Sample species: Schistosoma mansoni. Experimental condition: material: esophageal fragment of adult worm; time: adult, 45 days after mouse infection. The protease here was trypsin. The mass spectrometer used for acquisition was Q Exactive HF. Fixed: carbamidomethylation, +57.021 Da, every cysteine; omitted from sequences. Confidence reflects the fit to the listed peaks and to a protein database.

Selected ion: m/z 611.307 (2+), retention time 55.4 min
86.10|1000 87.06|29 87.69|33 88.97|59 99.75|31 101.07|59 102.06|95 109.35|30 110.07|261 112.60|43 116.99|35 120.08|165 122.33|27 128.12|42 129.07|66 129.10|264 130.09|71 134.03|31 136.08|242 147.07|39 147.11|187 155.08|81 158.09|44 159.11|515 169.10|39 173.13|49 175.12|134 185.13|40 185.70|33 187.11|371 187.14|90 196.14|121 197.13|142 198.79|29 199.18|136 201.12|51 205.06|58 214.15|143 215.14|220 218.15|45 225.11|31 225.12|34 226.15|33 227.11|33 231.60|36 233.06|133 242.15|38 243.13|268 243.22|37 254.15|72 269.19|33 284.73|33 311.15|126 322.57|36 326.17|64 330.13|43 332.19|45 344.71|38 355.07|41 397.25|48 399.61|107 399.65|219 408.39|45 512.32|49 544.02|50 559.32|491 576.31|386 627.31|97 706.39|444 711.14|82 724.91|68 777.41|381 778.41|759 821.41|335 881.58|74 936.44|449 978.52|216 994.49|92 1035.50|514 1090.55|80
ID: SVVDDFPSLSR (secure, 99%)
Modified residues: none
Monoisotopic mass: 1220.6037 Da
Matched intensity: 40%
Bond coverage: 6 of 10
Precursor neutral mass: 1220.599 Da
Peak labels:
86.10  imm(L/I)
120.08  imm(F)
158.09  y1-17
159.11  a2
169.10  b2-18
175.12  y1
187.11  b2
330.13  int. VDD
559.32  y5
706.39  y6
821.41  y7
936.44  y8
1035.50  y9